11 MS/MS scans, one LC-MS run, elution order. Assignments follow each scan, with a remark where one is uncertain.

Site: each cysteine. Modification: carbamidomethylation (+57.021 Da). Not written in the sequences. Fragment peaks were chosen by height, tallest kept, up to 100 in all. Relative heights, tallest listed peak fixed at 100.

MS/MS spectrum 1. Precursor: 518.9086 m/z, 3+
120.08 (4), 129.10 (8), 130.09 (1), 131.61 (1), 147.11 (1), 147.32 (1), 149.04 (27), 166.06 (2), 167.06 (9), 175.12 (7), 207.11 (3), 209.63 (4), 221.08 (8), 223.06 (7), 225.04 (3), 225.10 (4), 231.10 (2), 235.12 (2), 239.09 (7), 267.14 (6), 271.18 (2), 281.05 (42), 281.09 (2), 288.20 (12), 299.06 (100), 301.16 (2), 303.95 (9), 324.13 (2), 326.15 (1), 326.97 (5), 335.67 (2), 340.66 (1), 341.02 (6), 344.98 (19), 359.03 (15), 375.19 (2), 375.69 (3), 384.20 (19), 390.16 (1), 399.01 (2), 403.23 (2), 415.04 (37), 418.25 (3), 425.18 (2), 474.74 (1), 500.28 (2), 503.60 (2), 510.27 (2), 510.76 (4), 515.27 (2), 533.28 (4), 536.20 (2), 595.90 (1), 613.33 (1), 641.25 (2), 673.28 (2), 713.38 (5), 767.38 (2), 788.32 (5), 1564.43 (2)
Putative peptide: FSETHADPHN(deam)SRR - 99%
Matched intensity: 15%; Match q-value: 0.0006; Taxon: Homo sapiens; Order taken from the database: F1-A6, S11-R12
Ion assignments:
ion	m/z
y1	175.12
y3	418.25
y3^2+	209.63
y4	533.28
y4^2+	267.14
y5^2+	335.67
y6	767.38
y6^2+	384.20
b6	673.28
b7	788.32
y4-18	515.27
y6-18^2+	375.19
y6-17^2+	375.69
a2	207.11
immonium F	120.08

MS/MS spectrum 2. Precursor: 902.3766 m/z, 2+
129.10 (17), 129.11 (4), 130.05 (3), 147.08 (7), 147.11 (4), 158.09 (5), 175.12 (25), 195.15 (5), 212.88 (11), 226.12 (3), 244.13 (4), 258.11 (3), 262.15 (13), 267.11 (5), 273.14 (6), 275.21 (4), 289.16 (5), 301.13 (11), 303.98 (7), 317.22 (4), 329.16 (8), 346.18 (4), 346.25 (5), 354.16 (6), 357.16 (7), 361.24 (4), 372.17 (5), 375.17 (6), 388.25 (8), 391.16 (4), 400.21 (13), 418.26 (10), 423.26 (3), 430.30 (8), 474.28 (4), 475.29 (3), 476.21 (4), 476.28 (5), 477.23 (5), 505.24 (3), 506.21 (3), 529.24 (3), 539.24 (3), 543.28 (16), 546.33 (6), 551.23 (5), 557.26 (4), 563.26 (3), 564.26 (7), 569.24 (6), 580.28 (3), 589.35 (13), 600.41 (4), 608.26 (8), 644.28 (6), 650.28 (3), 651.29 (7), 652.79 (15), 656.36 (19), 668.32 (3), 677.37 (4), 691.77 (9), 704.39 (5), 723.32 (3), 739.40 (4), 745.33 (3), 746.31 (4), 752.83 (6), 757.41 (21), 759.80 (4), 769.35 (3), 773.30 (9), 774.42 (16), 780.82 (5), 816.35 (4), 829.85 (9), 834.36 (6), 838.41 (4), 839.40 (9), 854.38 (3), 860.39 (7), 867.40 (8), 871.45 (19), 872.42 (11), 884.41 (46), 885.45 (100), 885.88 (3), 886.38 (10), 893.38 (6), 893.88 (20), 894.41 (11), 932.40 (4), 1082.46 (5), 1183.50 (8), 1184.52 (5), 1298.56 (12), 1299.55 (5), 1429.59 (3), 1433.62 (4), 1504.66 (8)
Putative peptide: DKMMN(deam)GGHYTYSENR - 90%
Matched intensity: 13%; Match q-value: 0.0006; Taxon: Homo sapiens; Order taken from the database: D1-K2, G6-H8, T10-Y11, S12-E13
Ion assignments:
ion	m/z
y1	175.12
y2	289.16
y4	505.24
y6	769.35
y7	932.40
y10	1183.50
y11	1298.56
y12	1429.59
y13^2+	780.82
b2	244.13
b3	375.17
b4	506.21
y1-17	158.09
y5-18	650.28
b2-18	226.12
b3-18	357.16
precursor-18^2+	893.38
immonium R	129.11

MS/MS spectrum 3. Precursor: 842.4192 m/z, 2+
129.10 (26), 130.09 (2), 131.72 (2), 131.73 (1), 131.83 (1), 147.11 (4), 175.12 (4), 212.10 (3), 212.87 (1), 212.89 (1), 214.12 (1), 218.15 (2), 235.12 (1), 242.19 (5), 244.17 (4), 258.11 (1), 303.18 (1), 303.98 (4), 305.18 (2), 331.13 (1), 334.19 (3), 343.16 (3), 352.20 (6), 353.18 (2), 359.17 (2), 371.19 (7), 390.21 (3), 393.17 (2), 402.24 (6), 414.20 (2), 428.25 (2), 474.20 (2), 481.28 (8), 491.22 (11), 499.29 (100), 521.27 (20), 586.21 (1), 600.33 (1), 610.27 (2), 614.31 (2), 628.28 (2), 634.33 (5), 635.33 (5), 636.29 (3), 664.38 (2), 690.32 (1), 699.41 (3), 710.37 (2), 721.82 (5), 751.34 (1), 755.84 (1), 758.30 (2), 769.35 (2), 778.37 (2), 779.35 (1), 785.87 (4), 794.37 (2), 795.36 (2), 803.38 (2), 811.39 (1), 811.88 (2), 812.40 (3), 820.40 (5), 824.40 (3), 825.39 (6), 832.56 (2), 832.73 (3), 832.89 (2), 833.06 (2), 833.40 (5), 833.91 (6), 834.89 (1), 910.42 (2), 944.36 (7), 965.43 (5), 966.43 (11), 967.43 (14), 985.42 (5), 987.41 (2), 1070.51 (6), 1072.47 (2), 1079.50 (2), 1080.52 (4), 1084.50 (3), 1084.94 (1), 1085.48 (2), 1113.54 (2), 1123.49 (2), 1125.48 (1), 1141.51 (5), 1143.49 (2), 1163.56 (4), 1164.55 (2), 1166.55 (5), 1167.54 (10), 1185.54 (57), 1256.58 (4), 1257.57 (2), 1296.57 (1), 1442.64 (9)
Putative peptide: LKGEATVSFDDPPSAK with a sodium ion in place of a proton (+21.982 Da) (unlocalised) - 90%
Taxon: Homo sapiens
Ion assignments:
ion	m/z
y1	147.11
y2	218.15
y3	305.18
y4	402.24
y6	614.31
y9	985.42
y10	1084.50
y12	1256.58
y14	1442.64
y14^2+	721.82
y15^2+	785.87
b2	242.19
b4	428.25
b5	499.29
b6	600.33
b7	699.41
b10	1070.51
b11	1185.54
b13^2+	690.32
y1-18	129.10
y1-17	130.09
b5-18	481.28
b11-18	1167.54
precursor-18^2+	833.40
precursor-17^2+	833.91
int GEA	258.11

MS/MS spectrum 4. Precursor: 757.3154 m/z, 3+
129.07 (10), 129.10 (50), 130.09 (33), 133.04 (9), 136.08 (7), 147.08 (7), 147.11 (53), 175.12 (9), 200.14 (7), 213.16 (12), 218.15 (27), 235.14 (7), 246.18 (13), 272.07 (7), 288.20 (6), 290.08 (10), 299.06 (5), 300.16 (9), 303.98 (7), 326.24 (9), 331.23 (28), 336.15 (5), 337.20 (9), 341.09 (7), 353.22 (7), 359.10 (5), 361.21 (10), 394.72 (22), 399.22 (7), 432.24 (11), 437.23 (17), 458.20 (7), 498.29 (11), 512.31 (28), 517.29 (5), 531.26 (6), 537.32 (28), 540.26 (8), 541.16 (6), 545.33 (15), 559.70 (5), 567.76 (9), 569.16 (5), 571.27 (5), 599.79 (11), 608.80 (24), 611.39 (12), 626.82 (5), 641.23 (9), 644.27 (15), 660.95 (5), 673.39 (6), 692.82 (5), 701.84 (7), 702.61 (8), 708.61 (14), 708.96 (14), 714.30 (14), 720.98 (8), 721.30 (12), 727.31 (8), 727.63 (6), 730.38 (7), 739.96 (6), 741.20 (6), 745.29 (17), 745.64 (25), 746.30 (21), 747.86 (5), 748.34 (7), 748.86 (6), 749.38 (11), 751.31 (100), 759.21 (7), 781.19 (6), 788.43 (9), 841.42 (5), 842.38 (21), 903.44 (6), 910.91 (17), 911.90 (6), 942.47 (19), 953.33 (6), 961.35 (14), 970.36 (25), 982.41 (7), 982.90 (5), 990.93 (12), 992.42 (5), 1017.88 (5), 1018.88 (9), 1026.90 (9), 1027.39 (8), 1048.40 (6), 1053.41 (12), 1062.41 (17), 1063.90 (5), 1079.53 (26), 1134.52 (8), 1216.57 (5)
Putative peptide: ECCHGDLLECADDRADLAK plus a sodium ion in place of a proton (+21.982 Da), site not determined - 90%
Ion assignments:
ion	m/z
y1	147.11
y2	218.15
y3	331.23
y5	517.29
y6	673.39
y6^2+	337.20
y7	788.43
y7^2+	394.72
y10	1134.52
y10^2+	567.76
y15^2+	842.38
y16^2+	910.91
y17^2+	990.93
y17^3+	660.95
y18^3+	714.30
b2	290.08
b6	759.21
b16^2+	970.36
b17^2+	1026.90
b18^2+	1062.41
y1-18	129.10
y1-17	130.09
y2-18	200.14
y13-17^2+	747.86
y17-17^2+	982.41
b2-18	272.07
b4-18	569.16
b6-18	741.20
b9-18^2+	559.70
b16-18^2+	961.35
b17-18^2+	1017.88
b18-18^2+	1053.41
precursor-18^3+	751.31
int ADL	300.16
int GDLL	399.22
int ADDR	458.20
immonium C(cam)	133.04

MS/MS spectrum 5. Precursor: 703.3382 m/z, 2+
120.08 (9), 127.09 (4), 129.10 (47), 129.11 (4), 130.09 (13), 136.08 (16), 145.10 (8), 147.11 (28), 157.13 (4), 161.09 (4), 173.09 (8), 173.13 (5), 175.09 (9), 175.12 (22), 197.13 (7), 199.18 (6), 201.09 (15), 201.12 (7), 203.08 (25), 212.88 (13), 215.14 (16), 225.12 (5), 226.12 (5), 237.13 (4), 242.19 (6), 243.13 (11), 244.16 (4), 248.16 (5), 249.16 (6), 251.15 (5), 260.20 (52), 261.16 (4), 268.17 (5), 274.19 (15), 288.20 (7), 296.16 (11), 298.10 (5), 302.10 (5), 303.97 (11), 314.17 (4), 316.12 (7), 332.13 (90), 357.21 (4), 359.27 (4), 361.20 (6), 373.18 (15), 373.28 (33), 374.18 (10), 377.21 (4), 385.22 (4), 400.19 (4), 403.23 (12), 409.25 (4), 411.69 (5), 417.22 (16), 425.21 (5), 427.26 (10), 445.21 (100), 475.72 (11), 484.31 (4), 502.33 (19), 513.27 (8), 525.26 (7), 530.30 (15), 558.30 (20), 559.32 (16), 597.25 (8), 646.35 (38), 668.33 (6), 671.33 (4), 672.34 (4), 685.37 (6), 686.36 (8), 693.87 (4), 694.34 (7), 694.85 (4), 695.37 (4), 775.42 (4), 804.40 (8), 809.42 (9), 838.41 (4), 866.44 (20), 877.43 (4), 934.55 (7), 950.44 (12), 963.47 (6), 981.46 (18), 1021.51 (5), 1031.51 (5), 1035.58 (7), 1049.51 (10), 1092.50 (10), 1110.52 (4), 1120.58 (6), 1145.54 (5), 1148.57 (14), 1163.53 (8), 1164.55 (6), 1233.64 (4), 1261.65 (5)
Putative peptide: ELAE(-h2o)DGYSGVEVR - 85%; alternatively something else - 15%
Matched intensity: 24%; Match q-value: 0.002; Taxon: Homo sapiens; Order taken from the database: E1-L2, G9-V10
Ion assignments:
ion	m/z
y1	175.12
y2	274.19
y3	403.23
y5	559.32
y6	646.35
y7	809.42
y8	866.44
y9	981.46
y10	1092.50
y11	1163.53
b2	243.13
b3	314.17
b4	425.21
b6	597.25
y3-18	385.22
y9-18	963.47
b2-18	225.12
b3-18	296.16
a2	215.14
precursor-18^2+	694.34
int AE(-h2o)D	298.10
immonium R	129.11
immonium Y	136.08

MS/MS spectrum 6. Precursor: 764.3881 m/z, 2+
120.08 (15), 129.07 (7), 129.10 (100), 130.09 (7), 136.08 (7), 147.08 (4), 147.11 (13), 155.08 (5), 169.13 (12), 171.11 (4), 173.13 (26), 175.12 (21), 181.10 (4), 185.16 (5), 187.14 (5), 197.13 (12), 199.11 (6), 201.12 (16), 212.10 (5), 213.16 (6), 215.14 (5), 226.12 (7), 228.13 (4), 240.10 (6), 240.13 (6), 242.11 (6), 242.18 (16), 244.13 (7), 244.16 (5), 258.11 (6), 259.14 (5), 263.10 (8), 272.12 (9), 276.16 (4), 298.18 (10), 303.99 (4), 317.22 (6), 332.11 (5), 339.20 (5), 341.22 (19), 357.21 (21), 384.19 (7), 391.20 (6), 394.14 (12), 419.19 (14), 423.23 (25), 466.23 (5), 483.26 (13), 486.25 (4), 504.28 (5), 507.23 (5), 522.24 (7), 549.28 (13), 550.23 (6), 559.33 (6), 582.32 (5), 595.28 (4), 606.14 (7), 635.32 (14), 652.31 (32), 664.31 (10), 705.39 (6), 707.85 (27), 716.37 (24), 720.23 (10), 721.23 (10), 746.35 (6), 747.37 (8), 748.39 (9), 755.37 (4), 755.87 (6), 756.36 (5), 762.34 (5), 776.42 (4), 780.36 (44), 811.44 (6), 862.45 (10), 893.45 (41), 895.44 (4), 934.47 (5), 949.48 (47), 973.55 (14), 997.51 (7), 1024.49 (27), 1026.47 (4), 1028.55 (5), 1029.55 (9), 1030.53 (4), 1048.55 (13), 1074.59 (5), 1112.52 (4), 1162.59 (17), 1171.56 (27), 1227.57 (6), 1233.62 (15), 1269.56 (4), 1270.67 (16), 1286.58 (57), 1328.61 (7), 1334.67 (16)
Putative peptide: IKDFMIQGGDFTR - 99%
Matched intensity: 36%; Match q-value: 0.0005; Taxon: Homo sapiens; Specificity: one end was not made by the enzyme; Order taken from the database: G9-D10
Ion assignments:
ion	m/z
y1	175.12
y2	276.16
y3	423.23
y5	595.28
y6	652.31
y7	780.36
y8	893.45
y9	1024.49
y10	1171.56
y11	1286.58
y12^2+	707.85
b2	242.18
b3	357.21
b4	504.28
b5	635.32
y2-17	259.14
y11-17	1269.56
b3-18	339.20
precursor-17^2+	755.87
int KDF	391.20
int DFM	394.14
int DFMI	507.23
int KDFM	522.24
immonium F	120.08

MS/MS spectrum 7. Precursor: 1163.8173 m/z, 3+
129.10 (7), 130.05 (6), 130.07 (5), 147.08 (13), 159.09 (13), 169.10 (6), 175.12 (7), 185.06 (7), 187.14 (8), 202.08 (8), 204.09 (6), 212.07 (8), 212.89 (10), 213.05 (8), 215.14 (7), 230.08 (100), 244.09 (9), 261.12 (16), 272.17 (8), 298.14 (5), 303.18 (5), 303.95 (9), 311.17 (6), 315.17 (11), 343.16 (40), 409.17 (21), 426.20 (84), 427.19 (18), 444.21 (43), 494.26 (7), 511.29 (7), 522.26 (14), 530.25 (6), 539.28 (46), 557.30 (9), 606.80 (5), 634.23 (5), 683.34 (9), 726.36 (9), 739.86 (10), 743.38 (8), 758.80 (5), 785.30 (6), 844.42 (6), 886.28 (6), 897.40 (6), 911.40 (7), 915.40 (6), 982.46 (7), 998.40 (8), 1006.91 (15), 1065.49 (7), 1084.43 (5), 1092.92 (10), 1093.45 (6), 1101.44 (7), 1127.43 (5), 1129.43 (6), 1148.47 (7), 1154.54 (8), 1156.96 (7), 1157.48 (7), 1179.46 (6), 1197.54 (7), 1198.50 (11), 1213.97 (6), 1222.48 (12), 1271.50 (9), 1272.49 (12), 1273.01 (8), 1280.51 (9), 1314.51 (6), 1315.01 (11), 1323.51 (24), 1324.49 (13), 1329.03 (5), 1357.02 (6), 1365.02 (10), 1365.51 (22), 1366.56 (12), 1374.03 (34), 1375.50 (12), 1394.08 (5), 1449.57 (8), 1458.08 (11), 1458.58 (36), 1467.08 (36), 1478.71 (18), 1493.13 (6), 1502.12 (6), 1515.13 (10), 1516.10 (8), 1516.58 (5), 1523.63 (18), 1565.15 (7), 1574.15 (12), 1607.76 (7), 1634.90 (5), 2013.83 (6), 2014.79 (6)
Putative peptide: DNLTLWTSDMQGDGEEQNKEALQDVEDENQ, carrying a potassium ion in place of a proton (+37.956 Da) at an undetermined site - 90%
Taxon: Homo sapiens
Ion assignments:
ion	m/z
y1	147.08
y2	261.12
y5	634.23
y7	886.28
y9	1127.43
y17^2+	1006.91
y19^2+	1092.92
y20^2+	1156.96
y21^2+	1222.48
y23^2+	1323.51
y24^2+	1374.03
y25^2+	1467.08
y26^2+	1523.63
y27^2+	1574.15
b2	230.08
b3	343.16
b4	444.21
b5	557.30
b6	743.38
b7	844.42
b26^2+	1493.13
y1-17	130.05
y2-17	244.09
y17-17^2+	998.40
y19-17^2+	1084.43
y21-17^2+	1213.97
y22-17^2+	1271.50
y23-18^2+	1314.51
y23-17^2+	1315.01
y24-18^2+	1365.02
y24-17^2+	1365.51
y25-18^2+	1458.08
y25-17^2+	1458.58
y26-17^2+	1515.13
y27-18^2+	1565.15
b2-18	212.07
b2-17	213.05
b4-18	426.20
b5-18	539.28
b6-17	726.36
a2	202.08
a3	315.17
int LT-28	187.14
int LT	215.14
immonium W	159.09

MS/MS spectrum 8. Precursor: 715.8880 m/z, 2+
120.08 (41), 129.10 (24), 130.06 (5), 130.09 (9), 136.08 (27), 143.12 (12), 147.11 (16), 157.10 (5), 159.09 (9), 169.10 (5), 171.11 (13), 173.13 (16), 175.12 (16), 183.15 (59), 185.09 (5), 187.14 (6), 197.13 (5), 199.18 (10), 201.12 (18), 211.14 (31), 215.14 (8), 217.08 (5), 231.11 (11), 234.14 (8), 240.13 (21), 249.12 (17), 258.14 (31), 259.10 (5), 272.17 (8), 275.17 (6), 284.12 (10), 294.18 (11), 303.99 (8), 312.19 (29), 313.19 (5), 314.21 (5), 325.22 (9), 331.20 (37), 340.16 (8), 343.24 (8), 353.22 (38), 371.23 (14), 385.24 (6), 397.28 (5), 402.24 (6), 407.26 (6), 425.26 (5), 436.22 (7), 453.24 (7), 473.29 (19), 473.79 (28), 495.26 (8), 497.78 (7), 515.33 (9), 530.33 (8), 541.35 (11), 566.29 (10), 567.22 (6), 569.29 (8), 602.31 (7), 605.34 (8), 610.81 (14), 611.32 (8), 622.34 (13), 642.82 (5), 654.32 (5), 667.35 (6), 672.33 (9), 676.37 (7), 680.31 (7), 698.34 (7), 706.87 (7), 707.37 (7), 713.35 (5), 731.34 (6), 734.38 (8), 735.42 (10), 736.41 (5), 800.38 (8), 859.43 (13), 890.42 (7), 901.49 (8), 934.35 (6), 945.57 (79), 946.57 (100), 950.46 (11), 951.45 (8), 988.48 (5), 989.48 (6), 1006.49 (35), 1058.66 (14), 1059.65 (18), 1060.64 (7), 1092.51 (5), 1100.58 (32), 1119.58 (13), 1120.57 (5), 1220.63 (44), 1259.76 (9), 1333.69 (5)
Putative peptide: PITIFQERDPSK - 99%
Matched intensity: 33%; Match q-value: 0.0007; Taxon: Homo sapiens; Specificity: one end was not made by the enzyme; Order taken from the database: Q6-D9
Ion assignments:
ion	m/z
y1	147.11
y2	234.14
y3	331.20
y7	859.43
y8	1006.49
y9	1119.58
y10	1220.63
y10^2+	610.81
y11^2+	667.35
b2	211.14
b3	312.19
b9	1100.58
y1-18	129.10
y1-17	130.09
y3-18	313.19
y6-18	713.35
y8-18	988.48
y8-17	989.48
b3-18	294.18
b4-18	407.26
a2	183.15
precursor-17^2+	707.37
immonium F	120.08

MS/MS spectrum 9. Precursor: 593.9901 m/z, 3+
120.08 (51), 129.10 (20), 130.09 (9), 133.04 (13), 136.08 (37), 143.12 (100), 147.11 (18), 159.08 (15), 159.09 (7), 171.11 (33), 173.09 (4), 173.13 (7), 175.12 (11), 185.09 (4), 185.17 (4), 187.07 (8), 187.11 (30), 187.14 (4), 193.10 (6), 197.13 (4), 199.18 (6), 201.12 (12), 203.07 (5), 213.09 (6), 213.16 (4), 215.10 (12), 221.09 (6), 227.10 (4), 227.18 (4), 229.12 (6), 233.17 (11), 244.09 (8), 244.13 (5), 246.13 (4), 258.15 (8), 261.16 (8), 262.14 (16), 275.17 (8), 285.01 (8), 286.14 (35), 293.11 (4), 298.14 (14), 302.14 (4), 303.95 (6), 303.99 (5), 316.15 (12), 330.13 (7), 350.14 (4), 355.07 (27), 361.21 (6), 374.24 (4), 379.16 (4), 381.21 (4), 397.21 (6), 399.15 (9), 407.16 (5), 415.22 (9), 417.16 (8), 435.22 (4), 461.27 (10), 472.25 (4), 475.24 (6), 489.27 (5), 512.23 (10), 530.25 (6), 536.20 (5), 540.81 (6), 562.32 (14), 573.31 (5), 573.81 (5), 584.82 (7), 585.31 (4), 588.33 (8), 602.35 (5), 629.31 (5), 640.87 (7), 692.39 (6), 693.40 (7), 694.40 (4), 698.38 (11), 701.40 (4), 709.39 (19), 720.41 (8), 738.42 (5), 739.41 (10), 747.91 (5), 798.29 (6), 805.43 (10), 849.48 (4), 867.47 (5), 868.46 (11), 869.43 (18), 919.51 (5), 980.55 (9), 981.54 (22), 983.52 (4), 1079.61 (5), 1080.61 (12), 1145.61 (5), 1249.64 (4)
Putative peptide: GLDVDSLVIEHIQVN(deam)K - 98%
Matched intensity: 40%; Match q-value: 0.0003; Taxon: Homo sapiens; Order taken from the database: G1-L2, S6-L7
Ion assignments:
ion	m/z
y1	147.11
y2	262.14
y3	361.21
y4	489.27
y5	602.35
y6	739.41
y7	868.46
y8	981.54
y9	1080.61
y9^2+	540.81
y11^2+	640.87
y12^2+	698.38
y13^2+	747.91
y14^2+	805.43
b2	171.11
b3	286.14
y1-18	129.10
y1-17	130.09
y2-18	244.13
y4-17	472.25
a2	143.12
a3	258.15
int DSL-18	298.14
int VDS	302.14
int DSL	316.15
int DVD	330.13
int VDSL	415.22

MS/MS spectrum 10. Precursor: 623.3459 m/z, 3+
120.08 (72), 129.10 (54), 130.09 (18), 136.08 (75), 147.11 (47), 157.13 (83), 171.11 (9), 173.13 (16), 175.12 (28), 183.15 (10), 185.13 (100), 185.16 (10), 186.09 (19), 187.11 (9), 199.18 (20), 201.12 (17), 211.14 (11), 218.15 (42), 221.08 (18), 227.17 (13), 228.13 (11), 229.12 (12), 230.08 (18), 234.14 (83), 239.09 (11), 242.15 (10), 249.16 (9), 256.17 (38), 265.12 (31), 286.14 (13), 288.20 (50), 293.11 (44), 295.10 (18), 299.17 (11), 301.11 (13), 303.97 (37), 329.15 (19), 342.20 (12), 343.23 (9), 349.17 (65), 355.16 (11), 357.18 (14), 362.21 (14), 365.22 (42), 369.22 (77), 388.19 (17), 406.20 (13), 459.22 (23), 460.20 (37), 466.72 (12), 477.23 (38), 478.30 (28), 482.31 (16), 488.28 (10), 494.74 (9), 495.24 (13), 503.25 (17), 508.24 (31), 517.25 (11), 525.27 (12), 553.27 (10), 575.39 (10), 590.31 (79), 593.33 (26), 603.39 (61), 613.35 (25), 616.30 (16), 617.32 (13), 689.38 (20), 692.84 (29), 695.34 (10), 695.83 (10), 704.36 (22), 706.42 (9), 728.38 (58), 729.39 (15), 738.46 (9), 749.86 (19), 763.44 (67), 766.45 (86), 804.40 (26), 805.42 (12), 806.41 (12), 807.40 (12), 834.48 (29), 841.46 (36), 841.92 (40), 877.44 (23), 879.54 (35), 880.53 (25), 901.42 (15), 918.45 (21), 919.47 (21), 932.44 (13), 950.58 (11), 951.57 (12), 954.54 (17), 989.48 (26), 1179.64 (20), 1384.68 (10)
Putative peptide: KLTFLYLANDVIQN(deam)SK - 99%
Matched intensity: 37%; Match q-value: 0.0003; Order taken from the database: K1-T3, F4-L5
Ion assignments:
ion	m/z
y1	147.11
y2	234.14
y3	349.17
y4	477.23
y5	590.31
y6	689.38
y7	804.40
y8	918.45
b3	343.23
b5	603.39
b6	766.45
b7	879.54
b8	950.58
b10	1179.64
y1-18	129.10
y1-17	130.09
y4-18	459.22
y4-17	460.20
y8-17	901.42
a6	738.46
int LAN	299.17
int AND	301.11
int NDV	329.15
int IQN(deam)	357.18
int LTF	362.21
int TFLY	525.27
immonium F	120.08
immonium Y	136.08

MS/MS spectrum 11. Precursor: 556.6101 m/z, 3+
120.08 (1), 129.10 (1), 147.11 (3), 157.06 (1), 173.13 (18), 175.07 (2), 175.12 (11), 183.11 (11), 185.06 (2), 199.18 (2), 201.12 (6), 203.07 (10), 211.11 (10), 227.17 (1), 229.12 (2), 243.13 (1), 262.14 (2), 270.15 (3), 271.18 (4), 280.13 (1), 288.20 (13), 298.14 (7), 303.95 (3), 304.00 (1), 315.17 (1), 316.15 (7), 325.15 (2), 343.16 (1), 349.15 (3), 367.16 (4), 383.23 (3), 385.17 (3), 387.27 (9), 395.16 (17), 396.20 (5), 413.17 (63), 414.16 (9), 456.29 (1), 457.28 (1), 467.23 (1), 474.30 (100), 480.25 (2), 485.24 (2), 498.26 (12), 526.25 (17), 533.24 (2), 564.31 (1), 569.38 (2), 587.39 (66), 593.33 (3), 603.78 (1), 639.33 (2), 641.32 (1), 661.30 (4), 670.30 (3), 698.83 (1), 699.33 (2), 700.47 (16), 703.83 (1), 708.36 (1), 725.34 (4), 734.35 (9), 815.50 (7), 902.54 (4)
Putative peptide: unassigned

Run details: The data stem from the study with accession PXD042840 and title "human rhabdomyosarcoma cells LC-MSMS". The sample originates from Homo sapiens. Experimental condition: run type: blank. Proteolysis was carried out with trypsin. Which instrument and fragmentation? Q Exactive HF and HCD.